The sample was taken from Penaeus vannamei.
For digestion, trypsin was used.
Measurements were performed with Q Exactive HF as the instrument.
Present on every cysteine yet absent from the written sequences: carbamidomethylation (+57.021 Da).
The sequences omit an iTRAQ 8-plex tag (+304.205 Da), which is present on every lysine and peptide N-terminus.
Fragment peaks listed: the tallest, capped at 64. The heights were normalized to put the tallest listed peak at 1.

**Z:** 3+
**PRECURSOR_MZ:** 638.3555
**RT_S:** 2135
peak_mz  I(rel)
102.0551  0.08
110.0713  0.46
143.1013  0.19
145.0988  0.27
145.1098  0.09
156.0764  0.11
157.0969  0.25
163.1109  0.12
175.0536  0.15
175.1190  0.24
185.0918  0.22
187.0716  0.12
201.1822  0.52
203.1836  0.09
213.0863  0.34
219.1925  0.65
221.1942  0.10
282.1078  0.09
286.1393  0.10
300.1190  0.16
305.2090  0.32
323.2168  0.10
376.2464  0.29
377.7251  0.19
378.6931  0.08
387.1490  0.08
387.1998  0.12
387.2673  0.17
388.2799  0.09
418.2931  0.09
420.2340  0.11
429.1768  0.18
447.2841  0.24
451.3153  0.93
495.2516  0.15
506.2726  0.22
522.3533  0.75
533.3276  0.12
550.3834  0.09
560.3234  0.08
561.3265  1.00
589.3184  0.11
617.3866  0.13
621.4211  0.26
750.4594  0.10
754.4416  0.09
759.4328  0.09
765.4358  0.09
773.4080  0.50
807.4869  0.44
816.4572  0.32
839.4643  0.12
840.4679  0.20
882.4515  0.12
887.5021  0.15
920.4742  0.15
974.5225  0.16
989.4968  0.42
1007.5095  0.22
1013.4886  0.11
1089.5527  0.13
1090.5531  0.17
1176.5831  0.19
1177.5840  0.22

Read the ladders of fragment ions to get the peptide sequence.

The precursor's neutral mass is 1912.045 Da, given m/z 638.3555 and charge 3+.

We read the y series from the C-terminus, starting from water plus a proton (19.018):
y1 451.3153: +432.2975 = K(+304.21)
y2 522.3533: +71.0380 = A
y3 621.4211: +99.0678 = V
y4 750.4594: +129.0383 = E
y5 807.4869: +57.0275 = G
The whole peptide (MH+) lies 1105.57 above the last y ion, matching an unresolved gap

b series from the N-terminal end, starting value H+ (1.007):
b1 376.2464: +375.2391 = A with the terminal +304.21
b2 447.2841: +71.0377 = A
b3 561.3265: +114.0424 = N
b5 773.4080: +212.0815 = a mass that would fit D + P
b6 920.4742: +147.0662 = F
b7 1007.5095: +87.0353 = S

From b 1007.5095, y 807.4869 and the neutral mass: 99.06 = V

So far the sequence reads AAN[gap 212.0815]FSVGEVAK, with masses in place of the unread parts.

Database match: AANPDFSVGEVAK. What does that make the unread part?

PD weighs 212.080, for the gap of 212.0815.
Calculated mass 1912.052 Da; observed 1912.045 Da.

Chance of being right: 99%
Fragment assignments:
102.0551 immonium E
286.1393 internal VGE
305.2090 intact tag
376.2464 b1
447.2841 b2
451.3153 y1
522.3533 y2
533.3276 a3
561.3265 b3
621.4211 y3
750.4594 y4
773.4080 b5
807.4869 y5
920.4742 b6
989.4968 b7-18
1007.5095 b7
1089.5527 b8-17
1090.5531 b8-17 M+1